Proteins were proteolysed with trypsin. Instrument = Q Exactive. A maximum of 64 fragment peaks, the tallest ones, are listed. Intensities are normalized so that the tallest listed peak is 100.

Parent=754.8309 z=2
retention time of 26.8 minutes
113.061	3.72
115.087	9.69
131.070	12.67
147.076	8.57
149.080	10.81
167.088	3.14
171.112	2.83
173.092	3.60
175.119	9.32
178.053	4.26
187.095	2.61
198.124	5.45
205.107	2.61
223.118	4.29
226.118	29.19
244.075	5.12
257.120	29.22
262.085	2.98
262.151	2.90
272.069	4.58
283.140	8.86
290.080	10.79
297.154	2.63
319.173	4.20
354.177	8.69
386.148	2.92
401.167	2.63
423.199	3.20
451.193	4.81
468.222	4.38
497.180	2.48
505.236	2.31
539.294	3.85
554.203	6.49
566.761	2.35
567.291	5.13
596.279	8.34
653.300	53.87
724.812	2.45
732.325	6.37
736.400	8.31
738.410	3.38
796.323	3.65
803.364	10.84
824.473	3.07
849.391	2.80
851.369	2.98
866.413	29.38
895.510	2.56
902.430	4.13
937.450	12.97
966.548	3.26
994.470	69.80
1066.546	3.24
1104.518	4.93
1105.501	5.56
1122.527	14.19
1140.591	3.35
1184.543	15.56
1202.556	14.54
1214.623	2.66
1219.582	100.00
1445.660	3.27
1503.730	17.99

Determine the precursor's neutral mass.
The expression (m/z − 1.00728) × 2 evaluates to 1507.647 Da.

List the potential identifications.
EC(+57.02)PQGANVGGGYGSR (prob. 99%)

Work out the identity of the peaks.
1219.582	y13
994.470	y11
653.300	y7
866.413	y9
226.118	internal PQ
1202.556	y13-NH3
1122.527	y12
937.450	y10
290.080	b2
175.119	y1
283.140	internal PQG
354.177	internal PQGA
596.279	y6
554.203	b5-H2O
1105.501	y12-NH3
198.124	internal PQ-CO
567.291	internal PQGANV
1104.518	y12-H2O
272.069	b2-H2O
468.222	internal PQGAN
319.173	y3
262.085	a2
386.148	internal C(+57.02)PQ
262.151	y2
849.391	y9-NH3
497.180	b4-H2O